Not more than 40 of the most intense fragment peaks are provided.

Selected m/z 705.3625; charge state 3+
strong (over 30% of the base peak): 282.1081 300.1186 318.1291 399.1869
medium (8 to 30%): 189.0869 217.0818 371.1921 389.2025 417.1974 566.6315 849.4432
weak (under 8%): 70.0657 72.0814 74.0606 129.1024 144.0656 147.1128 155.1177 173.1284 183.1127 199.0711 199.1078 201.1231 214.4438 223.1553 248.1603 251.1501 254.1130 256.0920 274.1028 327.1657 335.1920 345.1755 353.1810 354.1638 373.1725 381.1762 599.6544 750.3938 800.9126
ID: DTTVPTGATPRPENTQLSTK (90%)
PTMs: none
Elemental formula: C88H148N26O34
Calculated mass: 2113.0651 Da
Share of listed intensity explained: 76%
Cleavages seen: 8 of 19
Protein match: dTDP-4-dehydrorhamnose reductase (CNAG_03725, J9VII7)
Location: 258-277
Order not fixed by the main ion series: D1-T2, G7-L17
Ions assigned:
immonium P 70.0657
immonium V 72.0814
y(1)^2 74.0606
y(1)-18 129.1024
y(1) 147.1128
int TV-28 173.1284
int TV-18 183.1127
a(2) 189.0869
b(2)-18 199.0711
int PT 199.1078
int TV 201.1231
b(2) 217.0818
y(2) 248.1603
b(3)-18 300.1186
b(3) 318.1291
int PTGA 327.1657
y(3) 335.1920
a(4) 389.2025
b(4)-18 399.1869
b(4) 417.1974
y(17)^3 599.6544
y(14)^2 750.3938
y(15)^2 800.9126
y(16)^2 849.4432

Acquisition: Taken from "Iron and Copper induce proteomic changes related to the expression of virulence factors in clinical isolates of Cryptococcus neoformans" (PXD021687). Sample origin: Cryptococcus neoformans VNI. The study asks how combined iron and copper exposure changes the cytoplasmic proteome of two clinical isolates of Cryptococcus neoformans var. grubii VNI with high and low pathogenicity. Each isolate was grown in minimal medium with or without 50 µM iron plus 500 µM copper, in four biological replicates, and the conditions were compared by label-free quantitative proteomics. Experimental condition: strain: clinical isolate 2807 (VNI); material: cytoplasmic protein extract of yeast cells; medium: minimal medium. Proteins were cut into peptides with trypsin. Note that the instrument was Q Exactive HF.